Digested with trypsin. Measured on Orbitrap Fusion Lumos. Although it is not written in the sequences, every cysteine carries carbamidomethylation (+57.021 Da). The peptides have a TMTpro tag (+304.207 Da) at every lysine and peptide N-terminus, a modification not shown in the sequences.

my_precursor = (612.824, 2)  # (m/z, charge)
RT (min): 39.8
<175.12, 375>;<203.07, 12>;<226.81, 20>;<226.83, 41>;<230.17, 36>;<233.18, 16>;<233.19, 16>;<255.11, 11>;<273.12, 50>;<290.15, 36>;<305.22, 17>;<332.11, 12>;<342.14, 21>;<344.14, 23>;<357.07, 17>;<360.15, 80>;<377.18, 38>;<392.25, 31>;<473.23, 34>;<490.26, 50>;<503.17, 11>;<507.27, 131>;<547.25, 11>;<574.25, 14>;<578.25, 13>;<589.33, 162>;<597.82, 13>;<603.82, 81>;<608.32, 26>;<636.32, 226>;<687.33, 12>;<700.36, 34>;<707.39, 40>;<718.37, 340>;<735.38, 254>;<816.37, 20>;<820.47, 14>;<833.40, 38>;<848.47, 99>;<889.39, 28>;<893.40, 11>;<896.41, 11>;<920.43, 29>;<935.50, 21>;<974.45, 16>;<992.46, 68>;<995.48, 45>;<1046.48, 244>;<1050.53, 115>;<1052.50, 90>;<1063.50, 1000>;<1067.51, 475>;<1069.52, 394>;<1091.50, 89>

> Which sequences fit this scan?
SDEVLSDR (99%)

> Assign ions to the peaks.
175.12  y1
290.15  y2
377.18  y3
490.26  y4
589.33  y5
718.37  y6
833.40  y7
392.25  b1
507.27  b2
636.32  b3
735.38  b4
848.47  b5
935.50  b6
1050.53  b7
273.12  y2-NH3
360.15  y3-NH3
473.23  y4-NH3
700.36  y6-H2O
816.37  y7-NH3
608.32  a3
707.39  a4
820.47  a5
603.82  p-H2O 2+
203.07  int(SD)
344.14  int(DEV)
305.22  whole tag

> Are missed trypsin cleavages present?
No.

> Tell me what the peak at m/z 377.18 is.
m/z 377.18 is y3: the last 3 residues (SDR), charge 1+.